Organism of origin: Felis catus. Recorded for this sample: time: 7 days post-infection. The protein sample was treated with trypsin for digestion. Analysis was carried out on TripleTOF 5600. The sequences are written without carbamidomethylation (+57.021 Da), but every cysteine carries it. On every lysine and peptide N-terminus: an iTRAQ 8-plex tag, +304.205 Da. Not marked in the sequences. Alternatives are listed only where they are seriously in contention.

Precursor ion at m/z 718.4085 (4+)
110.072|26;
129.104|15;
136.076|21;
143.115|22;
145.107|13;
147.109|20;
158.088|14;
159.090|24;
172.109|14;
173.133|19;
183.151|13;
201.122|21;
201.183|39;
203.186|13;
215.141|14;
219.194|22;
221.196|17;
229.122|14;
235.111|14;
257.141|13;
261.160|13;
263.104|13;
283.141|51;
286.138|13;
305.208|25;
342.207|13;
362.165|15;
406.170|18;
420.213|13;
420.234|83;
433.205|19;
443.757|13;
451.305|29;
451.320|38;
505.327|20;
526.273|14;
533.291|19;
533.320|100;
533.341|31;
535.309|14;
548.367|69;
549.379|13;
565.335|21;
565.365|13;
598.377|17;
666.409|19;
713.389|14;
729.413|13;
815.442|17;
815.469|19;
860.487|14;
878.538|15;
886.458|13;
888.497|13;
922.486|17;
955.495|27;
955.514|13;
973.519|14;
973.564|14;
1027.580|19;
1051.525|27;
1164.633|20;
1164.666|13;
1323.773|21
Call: DIPGQASLVFDVALLDLHNPK
Estimated confidence: fairly confident
PTMs: only the fixed ones
Theoretical neutral mass: 2869.6163 Da
Precursor mass error: -4.0 ppm
Explained intensity: 37%
Observed mass: 2869.605 Da
Residues the ladder does not order: P3-Q5, A6-S7, L8-L15, D16-N19
Explained peaks: 533.320 b2 | 420.234 b1 | 548.367 y2 | 283.141 internal PGQ | 451.320 y1 | 110.072 imm H | 305.208 tag ion | 505.327 a2 | 1027.580 y6 | 433.205 internal FDVA | 815.442 b5 | 973.519 b7 | 286.138 internal DVA | 955.514 b7-H2O